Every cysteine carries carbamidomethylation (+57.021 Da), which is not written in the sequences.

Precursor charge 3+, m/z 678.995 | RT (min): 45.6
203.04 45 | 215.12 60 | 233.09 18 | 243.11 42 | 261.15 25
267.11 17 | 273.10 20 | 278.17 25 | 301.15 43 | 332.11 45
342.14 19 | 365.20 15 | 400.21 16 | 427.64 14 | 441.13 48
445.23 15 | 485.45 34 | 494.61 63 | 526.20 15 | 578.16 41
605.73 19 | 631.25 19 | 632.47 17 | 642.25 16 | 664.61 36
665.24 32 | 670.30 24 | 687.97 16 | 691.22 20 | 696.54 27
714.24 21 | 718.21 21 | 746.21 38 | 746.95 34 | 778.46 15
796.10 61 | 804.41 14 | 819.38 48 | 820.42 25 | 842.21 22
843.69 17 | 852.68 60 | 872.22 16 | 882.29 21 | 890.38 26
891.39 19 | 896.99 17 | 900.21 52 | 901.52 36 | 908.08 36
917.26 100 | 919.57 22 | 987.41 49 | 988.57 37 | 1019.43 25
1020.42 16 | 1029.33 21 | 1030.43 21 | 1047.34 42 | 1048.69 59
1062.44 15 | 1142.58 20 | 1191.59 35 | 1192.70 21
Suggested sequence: AMEIVYHEEELLHYMK (99%)
Mods: none | Theoretical neutral mass: 2033.9591 Da | Source protein: Carbamoyl phosphate synthase pyrimidine-specific large chain (pyrAB, P25994) | Location: 716-731 | Species: Bacillus subtilis | Measured neutral mass: 2033.963 Da | Residues whose order the peaks leave open: A1-M2, M15-K16
Fragment matches: 278.17 [y(2)] | 441.13 [y(3)] | 578.16 [y(4)] | 691.22 [y(5)] | 804.41 [y(6)] | 1062.44 [y(8)] | 1191.59 [y(9)] | 664.61 [y(10)^2+] | 746.21 [y(11)^2+] | 796.10 [y(12)^2+] | 852.68 [y(13)^2+] | 917.26 [y(14)^2+] | 203.04 [b(2)] | 332.11 [b(3)] | 445.23 [b(4)] | 526.20 [b(5)-H2O] | 1192.70 [y(9) 13C]

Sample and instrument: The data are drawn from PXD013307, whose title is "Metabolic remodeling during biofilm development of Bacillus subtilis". The origin of the sample is Bacillus subtilis subsp. subtilis NCIB 3610 = ATCC 6051 = DSM 10. Sample details: strain: NCIB 3610; material: pellicle biofilm cells; time: 28 h. Peptides were generated by digestion with trypsin. How were the ions fragmented? By HCD. Fragment masses are of low resolution, good to about 0.5 m/z.